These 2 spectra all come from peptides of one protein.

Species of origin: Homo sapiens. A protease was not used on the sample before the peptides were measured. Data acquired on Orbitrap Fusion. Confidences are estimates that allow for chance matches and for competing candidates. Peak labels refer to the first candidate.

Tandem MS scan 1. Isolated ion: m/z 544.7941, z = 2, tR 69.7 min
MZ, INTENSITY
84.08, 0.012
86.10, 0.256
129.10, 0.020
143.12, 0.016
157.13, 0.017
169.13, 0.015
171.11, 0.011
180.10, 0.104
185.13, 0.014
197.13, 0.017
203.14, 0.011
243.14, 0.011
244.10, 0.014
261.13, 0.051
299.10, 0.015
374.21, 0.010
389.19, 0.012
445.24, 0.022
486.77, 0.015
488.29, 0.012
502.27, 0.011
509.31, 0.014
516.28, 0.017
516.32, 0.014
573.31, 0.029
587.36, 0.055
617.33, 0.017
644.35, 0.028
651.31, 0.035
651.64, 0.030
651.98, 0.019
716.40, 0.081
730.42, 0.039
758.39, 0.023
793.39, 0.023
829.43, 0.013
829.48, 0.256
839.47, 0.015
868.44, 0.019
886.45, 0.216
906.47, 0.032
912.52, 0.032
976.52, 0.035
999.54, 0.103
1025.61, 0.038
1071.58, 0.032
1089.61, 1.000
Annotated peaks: 203.14 -> y2+ +LA, 445.24 -> y6+, 516.28 -> y7+ +A, 185.13 -> b2+ +AL, 389.19 -> b4+ +GM[Oxidation], 502.27 -> b5+ +L, 573.31 -> b6+ +A, 644.35 -> b7+ +A, 758.39 -> b9+ +GG, 829.43 -> b10+ +A, 886.45 -> b11+ +G, 999.54 -> b12+ +L, 509.31 -> b6-CH4SO+, 868.44 -> b11-H2O+, 157.13 -> a2+, 86.10 -> imm(L/I)
Shortlist:
* ALGM[Oxidation]LAAGGAGLA 99%
Another precursor seems to contribute: IM[Oxidation]LEALERV, charge 2, m/z 545.30; its peaks: 261.13 -> b2+, 374.21 -> b3+, 516.32 -> y4+, 587.36 -> y5+, 716.40 -> y6+, 829.48 -> y7+, 976.52 -> y8+

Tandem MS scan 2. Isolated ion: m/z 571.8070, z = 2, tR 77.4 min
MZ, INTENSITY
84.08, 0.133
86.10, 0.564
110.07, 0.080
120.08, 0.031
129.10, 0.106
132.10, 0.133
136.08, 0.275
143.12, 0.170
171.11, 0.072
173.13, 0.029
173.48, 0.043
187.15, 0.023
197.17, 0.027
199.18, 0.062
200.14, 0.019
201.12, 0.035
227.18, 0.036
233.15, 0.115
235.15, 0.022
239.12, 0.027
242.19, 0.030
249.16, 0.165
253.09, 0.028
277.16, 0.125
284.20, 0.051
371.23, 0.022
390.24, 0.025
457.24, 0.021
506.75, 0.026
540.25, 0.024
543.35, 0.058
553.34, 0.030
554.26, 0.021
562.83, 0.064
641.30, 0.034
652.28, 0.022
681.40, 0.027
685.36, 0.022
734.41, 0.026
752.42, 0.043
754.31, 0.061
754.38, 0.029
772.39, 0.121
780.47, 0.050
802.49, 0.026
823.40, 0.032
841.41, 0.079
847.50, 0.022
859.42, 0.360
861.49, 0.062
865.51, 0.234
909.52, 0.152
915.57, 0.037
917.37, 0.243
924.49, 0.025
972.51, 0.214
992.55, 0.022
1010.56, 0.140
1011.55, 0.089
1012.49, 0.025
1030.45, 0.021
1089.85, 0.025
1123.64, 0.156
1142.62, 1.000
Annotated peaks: 132.10 -> y1+ +I, 457.24 -> y4+ +HTS, 685.36 -> y6+ +LD, 772.39 -> y7+ +S, 859.42 -> y8+ +S, 972.51 -> y9+ +L, 171.11 -> b2+ +GL, 284.20 -> b3+ +L, 371.23 -> b4+ +S, 924.49 -> b9+, 201.12 -> y2-H2O+, 554.26 -> y5-H2O+, 754.38 -> y7-H2O+, 841.41 -> y8-H2O+, 553.34 -> b6-H2O+, 143.12 -> a2+, 86.10 -> imm(L/I), 110.07 -> imm(H)
Shortlist:
* GLLSSLDHTSI 99%

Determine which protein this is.
Cytochrome c1, heme protein, mitochondrial (CYC1, P08574).

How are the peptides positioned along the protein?
ALGMLAAGGAGLA (63-75), GLLSSLDHTSI (100-110).

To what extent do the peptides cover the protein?
24 of its 325 residues (7%).